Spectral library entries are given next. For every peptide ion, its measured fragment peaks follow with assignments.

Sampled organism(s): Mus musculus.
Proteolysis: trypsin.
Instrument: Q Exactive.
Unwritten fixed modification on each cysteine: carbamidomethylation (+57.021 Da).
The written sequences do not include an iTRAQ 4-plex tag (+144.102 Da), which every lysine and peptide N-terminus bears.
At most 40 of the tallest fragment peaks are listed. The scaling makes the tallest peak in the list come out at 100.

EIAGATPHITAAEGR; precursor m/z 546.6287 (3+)
110.0710 : 27% H immonium
145.1080 : 16% cleaved tag
158.0930 : 8% y1-17
166.0610 : 7%
175.1190 : 15% y1
207.1240 : 26% PH-28 internal
216.1460 : 7%
223.1550 : 8%
232.1400 : 33% y2
235.1190 : 29% PH internal
246.1570 : 11% a1
274.1520 : 26% b1
291.2150 : 14%
335.1880 : 10%
369.7170 : 8%
378.2470 : 26%
387.2360 : 17% b2
387.2910 : 10%
415.2870 : 15%
427.7270 : 10% y8^2+
432.2200 : 8% y4
447.2520 : 14%
458.2740 : 20% b3
461.2500 : 19% b8^2+
476.2550 : 7% y9^2+
503.2570 : 21% y5
514.8060 : 7%
515.2950 : 40% b4
558.3380 : 9% a5
586.3330 : 49% b5
604.3050 : 100% y6
643.3510 : 17%
669.3700 : 49% b6-18
687.3800 : 41% b6
693.3910 : 8%
717.3900 : 67% y7
764.4290 : 8%
854.4480 : 21% y8
948.5580 : 12%
951.5020 : 17% y9
Estimated confidence: very high, 99%

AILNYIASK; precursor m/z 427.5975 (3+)
110.0710 : 3%
119.0490 : 3%
120.0810 : 12%
136.0760 : 82% Y immonium
145.1080 : 14% cleaved tag
175.1190 : 4%
188.1500 : 6% a1
216.1460 : 31% b1
228.1820 : 4%
246.1930 : 4%
249.1590 : 2%
259.1520 : 3%
291.2150 : 48% y1
301.2350 : 11% a2
315.2150 : 6%
329.2300 : 49% b2
357.2610 : 3%
360.2360 : 4% y2-18
378.2470 : 51% y2
388.2320 : 3%
414.3190 : 9% a3
431.2730 : 11% y3-18
438.2830 : 7%
441.2580 : 4%
442.3150 : 47% b3
447.2810 : 4%
448.2820 : 4%
449.2840 : 93% y3
456.3310 : 3%
459.2670 : 2%
511.3360 : 4%
528.3630 : 10% a4
554.3530 : 5%
555.3540 : 5%
556.3570 : 100% b4
562.3680 : 7% y4
573.3560 : 3%
674.4000 : 3%
691.4270 : 8% a5
719.4220 : 18% b5
Estimated confidence: very high, 99%

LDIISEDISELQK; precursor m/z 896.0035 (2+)
120.0800 : 4%
145.1080 : 18% cleaved tag
164.9200 : 5%
178.2110 : 6%
201.1230 : 7% IS internal
217.0820 : 4% SE internal
228.1820 : 5%
229.1180 : 3% DI internal
230.1980 : 3% a1
258.1940 : 6% b1
291.2140 : 33% y1
301.2360 : 8%
310.7000 : 3%
332.1080 : 8% SED internal
356.7820 : 3%
373.2200 : 100% b2
401.2630 : 9% y2-18
402.2450 : 15% y2-17
406.3600 : 3%
417.1940 : 3%
419.2730 : 13% y2
429.2600 : 5%
445.1920 : 4% ISED internal
458.3080 : 11% a3
470.1360 : 3%
486.3040 : 43% b3
532.3570 : 16% y3
557.3150 : 3%
593.0350 : 3%
599.3880 : 10% b4
643.3890 : 3% y4-18
668.4130 : 3% b5-18
748.4300 : 13% y5
840.4720 : 3%
861.5180 : 9% y6
930.4900 : 7% b7
1192.6160 : 12% y9
1305.7030 : 6% y10
1335.1150 : 3%
1683.6021 : 3%
Estimated confidence: very high, 99%